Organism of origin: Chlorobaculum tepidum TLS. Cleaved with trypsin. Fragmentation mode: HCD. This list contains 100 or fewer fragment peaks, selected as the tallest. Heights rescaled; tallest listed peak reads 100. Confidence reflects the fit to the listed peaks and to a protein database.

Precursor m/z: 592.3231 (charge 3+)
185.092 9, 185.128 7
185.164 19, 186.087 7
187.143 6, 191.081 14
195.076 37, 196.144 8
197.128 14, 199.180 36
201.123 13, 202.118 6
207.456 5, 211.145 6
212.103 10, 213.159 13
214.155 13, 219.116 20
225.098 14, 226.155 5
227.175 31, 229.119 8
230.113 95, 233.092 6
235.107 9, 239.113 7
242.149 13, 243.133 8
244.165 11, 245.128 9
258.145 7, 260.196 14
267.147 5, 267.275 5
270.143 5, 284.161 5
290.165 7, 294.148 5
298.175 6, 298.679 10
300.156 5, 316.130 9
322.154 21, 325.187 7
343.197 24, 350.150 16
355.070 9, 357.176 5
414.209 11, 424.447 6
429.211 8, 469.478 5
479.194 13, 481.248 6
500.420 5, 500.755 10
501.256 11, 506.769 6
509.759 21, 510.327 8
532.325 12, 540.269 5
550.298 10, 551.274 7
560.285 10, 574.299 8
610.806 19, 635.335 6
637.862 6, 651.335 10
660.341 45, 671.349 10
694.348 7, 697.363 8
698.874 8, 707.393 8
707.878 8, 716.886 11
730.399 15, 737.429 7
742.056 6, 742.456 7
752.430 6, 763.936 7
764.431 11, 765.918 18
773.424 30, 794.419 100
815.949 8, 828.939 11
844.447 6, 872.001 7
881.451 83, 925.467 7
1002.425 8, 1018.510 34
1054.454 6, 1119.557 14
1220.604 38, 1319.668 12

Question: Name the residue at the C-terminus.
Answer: Residue: arginine (R).

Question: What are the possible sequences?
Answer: TQLIVTTHSPFFIDR [firm, 99%]

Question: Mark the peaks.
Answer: 202.118 (y3++ +IDR) | 550.298 (y4 +F) | 697.363 (y5 +F) | 794.419 (y6 +P) | 881.451 (y7 +S) | 1018.510 (y8 +H) | 509.759 (y8++) | 1119.557 (y9 +T) | 560.285 (y9++) | 1220.604 (y10 +T) | 610.806 (y10++) | 1319.668 (y11 +V) | 660.341 (y11++) | 716.886 (y12++ +I) | 773.424 (y13++ +L) | 230.113 (b2 +TQ) | 343.197 (b3 +L) | 500.755 (y8-H2O++) | 551.274 (y9-H2O++) | 651.335 (y11-H2O++) | 707.878 (y12-H2O++) | 828.939 (y14-NH3++) | 212.103 (b2-H2O) | 325.187 (b3-H2O) | 185.092 (internal-SP) | 185.164 (internal-IV-CO) | 199.180 (internal-LI-CO) | 201.123 (internal-VT) | 213.159 (internal-IV) | 214.155 (internal-QL-CO) | 225.098 (internal-HS) | 227.175 (internal-LI) | 229.119 (internal-ID) | 239.113 (internal-TH) | 242.149 (internal-QL) | 245.128 (internal-PF) | 501.256 (y8-H2O++ 13C)

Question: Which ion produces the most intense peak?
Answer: Ion y6 is the peak at m/z 794.419: the last 6 residues (PFFIDR), charge 1+.

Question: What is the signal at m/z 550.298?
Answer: m/z 550.298 is identified as y4, representing the last 4 residues (FIDR), charge 1+.

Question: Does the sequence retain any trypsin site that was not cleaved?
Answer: No.

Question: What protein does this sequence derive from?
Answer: Uncharacterized protein (CT0909, Q8KDY5), residues 329 to 343.